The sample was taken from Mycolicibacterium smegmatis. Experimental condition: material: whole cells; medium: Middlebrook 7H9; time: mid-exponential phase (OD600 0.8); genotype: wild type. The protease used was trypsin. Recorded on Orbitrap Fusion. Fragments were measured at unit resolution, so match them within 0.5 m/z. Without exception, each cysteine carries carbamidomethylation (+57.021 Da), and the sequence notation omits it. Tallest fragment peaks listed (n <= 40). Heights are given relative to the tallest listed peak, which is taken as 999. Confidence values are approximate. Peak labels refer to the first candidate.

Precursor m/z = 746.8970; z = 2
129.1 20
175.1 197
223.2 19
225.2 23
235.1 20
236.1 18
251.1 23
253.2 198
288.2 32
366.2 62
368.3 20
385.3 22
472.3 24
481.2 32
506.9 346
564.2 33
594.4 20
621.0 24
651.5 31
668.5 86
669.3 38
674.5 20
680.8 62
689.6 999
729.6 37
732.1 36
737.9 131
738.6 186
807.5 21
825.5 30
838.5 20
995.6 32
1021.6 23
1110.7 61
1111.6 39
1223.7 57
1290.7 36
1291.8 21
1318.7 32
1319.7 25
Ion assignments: 175.1 is y1 +R; 288.2 is y2 +L; 385.3 is y3 +P; 472.3 is y4 +S; 668.5 is y6 +PV; 506.9 is y9^2 +STR; 564.2 is y10^2 +D; 621.0 is y11^2 +L; 689.6 is y12^2 +H; 253.2 is b2 +DH; 366.2 is b3 +L; 481.2 is b4 +D; 669.3 is b6 +ST; 825.5 is b7 +R; 1021.6 is b9 +PV; 1318.7 is b12 +SPL; 368.3 is y3-17; 995.6 is y9-17; 1110.7 is y10-17; 1223.7 is y11-17; 235.1 is b2-18; 225.2 is a2; 1290.7 is a12; 737.9 is precursor-18^2; 738.6 is precursor-17^2; 1111.6 is y10-17 isotope; 1319.7 is b12 isotope
ID: DHLDSTRPVSPLR - very strong
Mods: none
Chemical formula: C63H105N21O21
Theoretical neutral mass: 1491.7794 Da
Precursor error: +0.0 ppm
Explained intensity: 89%
Source protein: Cytidylate kinase (cmk, A0QYQ0)
Protein's organism: Mycolicibacterium smegmatis
Precursor neutral mass: 1491.779 Da